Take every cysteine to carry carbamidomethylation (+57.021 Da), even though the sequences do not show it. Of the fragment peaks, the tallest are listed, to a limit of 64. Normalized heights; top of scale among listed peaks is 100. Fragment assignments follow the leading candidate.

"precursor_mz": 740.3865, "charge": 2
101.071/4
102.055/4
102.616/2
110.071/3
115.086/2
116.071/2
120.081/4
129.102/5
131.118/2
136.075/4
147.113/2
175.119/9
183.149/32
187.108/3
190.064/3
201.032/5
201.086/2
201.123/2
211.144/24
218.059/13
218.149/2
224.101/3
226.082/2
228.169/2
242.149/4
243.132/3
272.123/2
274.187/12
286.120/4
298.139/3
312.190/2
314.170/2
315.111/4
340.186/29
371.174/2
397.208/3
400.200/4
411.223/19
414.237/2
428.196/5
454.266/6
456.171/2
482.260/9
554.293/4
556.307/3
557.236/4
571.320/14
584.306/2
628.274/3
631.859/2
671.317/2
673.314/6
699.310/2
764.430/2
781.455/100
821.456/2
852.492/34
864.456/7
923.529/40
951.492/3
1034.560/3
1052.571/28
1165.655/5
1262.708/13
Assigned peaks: Imm-E (102.06); y1 (175.12); int(PL-CO) (183.15); a2 (190.06); int(EA) (201.09); int(PL) (211.14); b2 (218.06); int(LE) (243.13); int(EAA) (272.12); y2 (274.19); int(PAE) (298.14); int(LEA) (314.17); b3 (315.11); int(PLE) (340.19); int(CPL) (371.17); int(PAEV) (397.21); a4 (400.20); int(PLEA) (411.22); b4 (428.20); int(PLEAA) (482.26); y5-NH3 (554.29); b5 (557.24); y5 (571.32); b6 (628.27); y12^2+ (631.86); a7 (671.32); b7 (699.31); y7-NH3 (764.43); y7 (781.46); y8 (852.49); y9 (923.53); y10-H2O (1034.56); y10 (1052.57); y11 (1165.66); y12 (1262.71)
Candidate: GCPLEAAPLPAEVR (prob. 0.99)
PTMs: only the fixed ones
Chemical formula: C64H106N18O20S
Calculated monoisotopic mass: 1478.7551 Da
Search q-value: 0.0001
Organism: Homo sapiens
Order taken from the database: G1-C2, P8-L9, P10-E12

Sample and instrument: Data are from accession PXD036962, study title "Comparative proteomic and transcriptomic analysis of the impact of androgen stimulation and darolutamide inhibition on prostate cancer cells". In terms of species, the sample is from Homo sapiens. Sample conditions: strain: VCaP; material: prostate cancer cell line. Digestion was done with trypsin. Instrument: Q Exactive Plus; fragmentation: HCD.